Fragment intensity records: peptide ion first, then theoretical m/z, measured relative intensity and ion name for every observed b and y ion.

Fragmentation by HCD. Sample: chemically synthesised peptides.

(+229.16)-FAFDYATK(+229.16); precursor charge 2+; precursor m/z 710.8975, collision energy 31
376.276 75 y1
377.239 58 b1
448.276 96 b2
477.323 55 y2
548.361 37 y3
595.344 40 b3
826.451 62 y5
873.434 34 b5
944.472 34 b6
973.519 100 y6
1044.556 67 y7
1045.519 43 b7

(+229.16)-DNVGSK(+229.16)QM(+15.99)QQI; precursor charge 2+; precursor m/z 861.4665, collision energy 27
260.160 3 y2
345.197 42 b1
459.240 12 b2
530.314 16 b6^2
535.254 4 y4
558.308 22 b3
594.343 13 b7^2
615.330 6 b4
667.861 19 b8^2
702.362 5 b5
731.890 42 b9^2
795.919 100 b10^2
1020.571 4 y6
1059.620 8 b6
1107.603 6 y7
1164.624 14 y8
1187.678 5 b7
1263.693 3 y9
1377.736 16 y10

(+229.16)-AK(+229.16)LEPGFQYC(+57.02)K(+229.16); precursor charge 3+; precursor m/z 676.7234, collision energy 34
268.657 3 y2^2
301.207 4 b1
329.736 7 b2^2
350.189 2 y3^2
376.276 17 y1
386.278 10 b3^2
450.800 100 b4^2
499.326 9 b5^2
527.837 22 b6^2
536.306 28 y2
564.789 19 y7^2
601.371 25 b7^2
658.465 4 b2
665.400 39 b8^2
699.370 35 y3
746.932 6 b9^2
771.549 5 b3
826.947 2 b10^2
827.428 14 y4
864.481 2 y10^2
900.592 16 b4
974.497 3 y5
1031.518 4 y6
1054.666 3 b6
1128.571 19 y7
1201.734 2 b7

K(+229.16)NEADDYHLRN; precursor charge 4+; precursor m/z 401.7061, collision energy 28
133.061 3 y1
236.658 3 b2^2
270.156 23 y4^2
289.162 13 y2
351.688 30 y5^2
402.246 68 y3
409.201 27 y6^2
466.715 100 y7^2
472.308 44 b2
502.233 47 y8^2
539.305 33 y4
566.755 10 y9^2
601.351 6 b3
702.368 8 y5
817.395 5 y6
932.422 4 y7

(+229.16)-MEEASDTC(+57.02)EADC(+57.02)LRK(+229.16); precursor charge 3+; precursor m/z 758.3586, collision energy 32
266.692 2 y2^2
323.234 2 y3^2
361.211 15 b1
376.276 37 y1
403.249 100 y4^2
460.763 3 y5^2
490.253 17 b2
496.281 33 y6^2
560.803 4 y7^2
619.296 18 b3
640.818 4 y8^2
690.333 16 b4
691.342 93 y9^2
748.855 7 y10^2
777.365 9 b5
792.371 13 y11^2
805.492 7 y4
827.890 26 y12^2
892.392 76 b6
920.518 3 y5
949.400 13 b14^2
956.933 33 y14^2
991.556 4 y6
993.440 11 b7
1153.470 4 b8
1280.629 2 y8
1282.513 9 b9
1353.550 2 b10
1381.677 3 y9
1468.577 20 b11
1583.735 2 y11

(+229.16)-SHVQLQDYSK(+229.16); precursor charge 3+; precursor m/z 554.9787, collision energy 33
227.634 5 b2^2
277.168 8 b3^2
317.202 3 b1
341.198 100 b4^2
376.276 20 y1
397.740 22 b5^2
454.261 41 b2
461.769 9 b6^2
463.308 43 y2
519.282 25 b7^2
553.330 44 b3
555.803 26 y7^2
626.371 37 y3
681.388 27 b4
741.398 48 y4
794.472 10 b5
869.457 23 y5
982.541 11 y6

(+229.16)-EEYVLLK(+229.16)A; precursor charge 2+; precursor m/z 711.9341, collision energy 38
359.213 52 b1
447.313 65 y2
488.255 73 b2
560.397 53 y3
651.319 81 b3
667.410 50 b7^2
673.481 63 y4
750.387 100 b4
772.549 26 y5
863.471 86 b5
935.613 25 y6
976.555 46 b6
1064.655 18 y7